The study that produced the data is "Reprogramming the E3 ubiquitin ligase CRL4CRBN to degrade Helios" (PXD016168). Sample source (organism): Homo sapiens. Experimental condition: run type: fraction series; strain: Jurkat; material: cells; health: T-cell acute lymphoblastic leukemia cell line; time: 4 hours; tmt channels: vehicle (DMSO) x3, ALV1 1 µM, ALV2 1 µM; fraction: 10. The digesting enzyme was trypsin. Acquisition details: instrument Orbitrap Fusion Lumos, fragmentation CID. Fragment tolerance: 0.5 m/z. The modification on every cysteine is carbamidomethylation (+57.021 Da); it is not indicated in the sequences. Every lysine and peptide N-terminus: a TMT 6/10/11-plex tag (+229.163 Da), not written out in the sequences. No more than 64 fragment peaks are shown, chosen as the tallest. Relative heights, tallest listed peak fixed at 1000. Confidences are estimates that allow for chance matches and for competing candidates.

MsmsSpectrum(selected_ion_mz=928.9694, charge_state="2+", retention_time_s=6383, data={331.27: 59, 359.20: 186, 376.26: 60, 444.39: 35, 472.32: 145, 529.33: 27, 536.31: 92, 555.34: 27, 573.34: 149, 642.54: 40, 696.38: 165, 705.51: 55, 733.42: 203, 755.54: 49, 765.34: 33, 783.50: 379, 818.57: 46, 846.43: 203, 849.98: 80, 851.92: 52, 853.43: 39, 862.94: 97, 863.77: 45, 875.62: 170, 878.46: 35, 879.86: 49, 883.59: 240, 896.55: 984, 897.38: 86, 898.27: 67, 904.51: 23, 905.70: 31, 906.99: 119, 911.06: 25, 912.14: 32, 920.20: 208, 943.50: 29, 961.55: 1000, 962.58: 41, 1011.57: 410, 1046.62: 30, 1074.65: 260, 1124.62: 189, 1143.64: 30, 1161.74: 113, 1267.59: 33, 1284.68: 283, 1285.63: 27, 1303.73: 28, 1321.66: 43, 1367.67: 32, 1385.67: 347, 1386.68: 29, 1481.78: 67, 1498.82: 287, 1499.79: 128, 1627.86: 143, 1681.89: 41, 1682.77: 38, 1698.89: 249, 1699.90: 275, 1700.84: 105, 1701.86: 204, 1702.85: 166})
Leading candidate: ELTCLDLSCCK
Confidence in the match: 99%
Alternative assignments: none
Modified residues: only the fixed ones
Formula: C71[13C]8H135N17[15N]2O25S3
Calculated monoisotopic mass: 1855.9248 Da
Mass error: -0.3 ppm
Backbone bonds with an ion: 10 of 10
Protein's organism: Homo sapiens
Observed mass: 1855.924 Da
Residues whose order the peaks leave open: none
Ion assignments: {"961.55": "b6", "896.55": "y5", "1011.57": "y6", "783.50": "y4", "1385.67": "y9", "1498.82": "y10", "1284.68": "y8", "1074.65": "b7", "920.20": "precursor-H2O 2+", "733.42": "b4", "846.43": "b5", "1124.62": "y7", "359.20": "b1", "696.38": "y3", "573.34": "b3", "472.32": "b2", "1499.79": "y10 isotope", "1161.74": "b8", "536.31": "y2", "897.38": "y5 isotope", "376.26": "y1", "331.27": "a1", "705.51": "a4", "818.57": "a5", "1321.66": "b9", "962.58": "b6 isotope", "444.39": "a2", "878.46": "y5-H2O", "1267.59": "y8-NH3", "765.34": "y4-H2O", "1367.67": "y9-H2O", "1143.64": "b8-H2O", "1046.62": "a7", "1386.68": "y9 isotope", "943.50": "b6-H2O", "1303.73": "b9-H2O", "1285.63": "y8 isotope", "555.34": "b3-H2O"}